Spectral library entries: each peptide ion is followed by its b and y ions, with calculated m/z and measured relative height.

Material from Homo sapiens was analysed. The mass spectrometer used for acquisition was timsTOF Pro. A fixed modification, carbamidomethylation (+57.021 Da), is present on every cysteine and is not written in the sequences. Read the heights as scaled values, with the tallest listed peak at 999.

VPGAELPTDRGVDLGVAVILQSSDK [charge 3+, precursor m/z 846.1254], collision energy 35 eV
664.366 593 b7
677.346 662 y6
765.414 999 b8
790.430 393 y7
889.499 599 y8
1059.604 400 y10
1229.710 306 y12

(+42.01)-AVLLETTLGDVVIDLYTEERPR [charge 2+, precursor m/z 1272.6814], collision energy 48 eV
213.123 962 b2
439.292 999 b4
557.315 950 y4
1063.553 767 y8
1154.630 914 b11

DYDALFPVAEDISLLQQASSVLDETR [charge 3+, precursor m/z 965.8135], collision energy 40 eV
394.124 776 b3
578.246 776 b5
633.320 893 y5
725.314 999 b6
819.421 658 y7
1037.537 799 y19(2+)
1346.691 447 y12

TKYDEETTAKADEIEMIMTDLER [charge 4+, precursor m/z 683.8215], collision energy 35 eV
417.246 745 y3
532.273 916 y4
633.320 999 y5
637.283 615 b5
677.312 775 b12(2+)
764.361 780 y6
766.325 355 b6
862.897 479 b15(2+)
877.445 650 y7
928.417 497 b16(2+)
1008.485 408 y8
1039.458 213 b9
1048.498 438 y18(2+)
1137.528 124 y9
1167.553 53 b10